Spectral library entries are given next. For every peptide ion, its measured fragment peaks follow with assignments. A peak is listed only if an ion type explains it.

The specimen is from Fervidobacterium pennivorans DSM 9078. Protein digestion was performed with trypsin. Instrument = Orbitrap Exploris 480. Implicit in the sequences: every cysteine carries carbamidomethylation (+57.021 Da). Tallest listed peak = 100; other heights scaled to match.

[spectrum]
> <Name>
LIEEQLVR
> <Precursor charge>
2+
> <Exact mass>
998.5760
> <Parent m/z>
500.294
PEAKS
158.092;15 y1-NH3+|175.119;21 y1+|199.180;69 a2+|227.175;14 b2+|274.186;6 y2+|387.148;5 EEQ internal|
515.331;10 y4+|644.373;22 y5+|755.407;8 y6-H2O+|773.414;100 y6+|886.498;17 y7+
Chance of being right: 99%

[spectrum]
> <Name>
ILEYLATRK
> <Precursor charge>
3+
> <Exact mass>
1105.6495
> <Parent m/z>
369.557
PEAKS
129.102;35 y1-H2O+|130.086;11 y1-NH3+|136.076;65 Imm-Y|147.113;22 y1+|199.180;45 a2+|215.139;59 LE-CO internal|
227.176;18 b2+|228.176;4 b2+ iso1|238.153;7 y4++|243.134;57 LE internal|249.160;18 YL-CO internal|265.118;37 EY-CO internal|
275.103;5 EY-H2O internal|277.154;8 YL internal|293.113;14 EY internal|294.695;11 y5++|303.212;8 y2+|356.217;8 b3+|
376.228;14 y6++|387.237;5 y3-NH3+|388.186;5 LEY-H2O internal|404.262;27 y3+|406.196;10 LEY internal|431.742;25 y7-H2O++|
440.746;8 y7++|457.288;5 y4-H2O+|458.272;7 y4-NH3+|475.299;100 y4+|497.287;8 y8++|570.371;4 y5-H2O+|
571.361;4 y5-NH3+|588.383;66 y5+|751.445;75 y6+|862.478;4 y7-H2O+|880.487;26 y7+
Chance of being right: 99%

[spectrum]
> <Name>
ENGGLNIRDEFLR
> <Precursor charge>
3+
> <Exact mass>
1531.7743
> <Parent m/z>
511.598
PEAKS
120.081;63 Imm-F|175.119;100 y1+|226.082;39 b2-H2O+|244.093;20 b2+|418.228;19 y6++|474.767;40 y7++|
531.787;98 y8++|564.309;21 y4+|588.329;41 y9++|616.838;31 y10++|645.350;89 y11++|679.338;14 y5+|
693.862;15 y12-NH3++|702.370;22 y12++
Chance of being right: 99%

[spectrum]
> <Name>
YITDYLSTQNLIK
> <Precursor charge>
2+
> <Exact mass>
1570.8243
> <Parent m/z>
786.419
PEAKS
129.102;7 y1-H2O+|130.086;4 y1-NH3+|136.075;83 Imm-Y|147.113;8 y1+|189.086;2 ST internal|215.139;4 IT internal|
217.082;7 TD internal|227.175;2 LI internal|228.134;3 NL internal|243.108;2 QN internal|249.159;100 a2+|251.102;2 DY-CO internal|
260.196;6 y2+|277.154;33 b2+|279.097;2 DY internal|312.155;2 ITD-H2O internal|330.165;4 ITD internal|362.133;2 TDY-H2O internal|
373.281;3 y3+|378.202;4 b3+|380.145;16 TDY internal|392.181;2 DYL internal|431.188;4 STQN internal|457.237;3 TQNL internal|
465.231;3 a4+|475.217;4 b4-H2O+|487.323;8 y4+|493.229;12 b4+|615.387;5 y5+|628.293;3 a5+|
638.284;2 b5-H2O+|656.294;3 b5+|716.426;12 y6+|803.460;41 y7+|898.536;2 y8-H2O+|916.545;27 y8+|
1079.608;16 y9+|1194.638;13 y10+|1277.671;3 y11-H2O+|1278.663;4 y11-NH3+|1295.679;40 y11+
Chance of being right: 99%